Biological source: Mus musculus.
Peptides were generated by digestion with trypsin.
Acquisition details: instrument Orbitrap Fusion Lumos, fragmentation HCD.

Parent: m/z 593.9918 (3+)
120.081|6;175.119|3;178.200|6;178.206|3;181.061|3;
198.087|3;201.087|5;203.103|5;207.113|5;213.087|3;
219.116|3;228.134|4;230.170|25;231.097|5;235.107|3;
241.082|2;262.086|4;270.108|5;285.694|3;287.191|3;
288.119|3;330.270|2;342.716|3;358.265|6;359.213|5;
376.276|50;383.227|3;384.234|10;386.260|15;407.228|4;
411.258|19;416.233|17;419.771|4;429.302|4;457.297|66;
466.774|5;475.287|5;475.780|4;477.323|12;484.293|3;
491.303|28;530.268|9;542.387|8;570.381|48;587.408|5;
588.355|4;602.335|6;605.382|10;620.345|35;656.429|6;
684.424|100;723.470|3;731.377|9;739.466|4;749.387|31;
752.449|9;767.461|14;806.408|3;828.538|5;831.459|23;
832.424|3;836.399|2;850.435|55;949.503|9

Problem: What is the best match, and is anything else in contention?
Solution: {"(tmt)-GVAINM(ox)VTEEDK(tmt)": "very high, 99%"}

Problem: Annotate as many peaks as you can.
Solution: y1 +K(tmt) at 376.276, y2 +D at 491.303, y3 +E at 620.345, y4 +E at 749.387, y5 +T at 850.435, y6 +V at 949.503, b1 +(tmt)-G at 287.191, b2 +V at 386.260, b3 +A at 457.297, b4 +I at 570.381, b5 +N at 684.424, b6 +M(ox) at 831.459, y3-H2O at 602.335, y4-H2O at 731.377, y5-H2O at 832.424, b6-CH4SO at 767.461, a2 at 358.265, a3 at 429.302, a4 at 542.387, a5 at 656.429, TE-CO internal at 203.103, TE-H2O internal at 213.087, IN internal at 228.134, TE internal at 231.097, NM(ox) internal at 262.086, intact tag at 230.170